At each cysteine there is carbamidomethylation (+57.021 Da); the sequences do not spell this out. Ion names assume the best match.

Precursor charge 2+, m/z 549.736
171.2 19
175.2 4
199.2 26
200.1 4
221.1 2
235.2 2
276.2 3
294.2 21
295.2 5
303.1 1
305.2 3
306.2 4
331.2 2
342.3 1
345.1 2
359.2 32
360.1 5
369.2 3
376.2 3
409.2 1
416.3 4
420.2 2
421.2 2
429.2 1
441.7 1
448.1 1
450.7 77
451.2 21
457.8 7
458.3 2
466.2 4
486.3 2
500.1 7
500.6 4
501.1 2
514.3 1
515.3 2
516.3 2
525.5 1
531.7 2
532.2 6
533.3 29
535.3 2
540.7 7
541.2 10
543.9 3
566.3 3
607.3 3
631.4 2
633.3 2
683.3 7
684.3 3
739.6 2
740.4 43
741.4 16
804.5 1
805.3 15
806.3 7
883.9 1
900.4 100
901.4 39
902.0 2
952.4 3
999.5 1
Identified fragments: y8 (900.4), y8²⁺ (450.7), y7 (740.4), y8 isotope (901.4), b3 (359.2), b2 (199.2), y2 (294.2), a2 (171.2), y7 isotope (741.4), b8 (805.3), y6 (683.3), b8 isotope (806.3), b3 isotope (360.1), b4 (416.3), y4 (466.2), b9 (952.4), y6 isotope (684.3), y2-H2O (276.2), y3 (409.2)
Candidates:
  VVCGGCGDFK, confident, 99%
Elemental formula: C45H71N13O15S2; Monoisotopic mass: 1097.4634 Da; Intensity explained: 71%; Cleavages seen: 7 of 9; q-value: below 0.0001; Precursor neutral mass: 1097.457 Da

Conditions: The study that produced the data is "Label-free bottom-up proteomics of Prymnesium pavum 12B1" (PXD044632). Source species: Prymnesium parvum. Sample details: strain: 12B1; material: lyophilized cell pellet; extract: tryptic peptides (urea/SDS lysate). Digestion of the proteins employed trypsin. Instrument = Orbitrap Fusion; fragmentation = CID. Fragment m/z values are accurate only to about 0.5.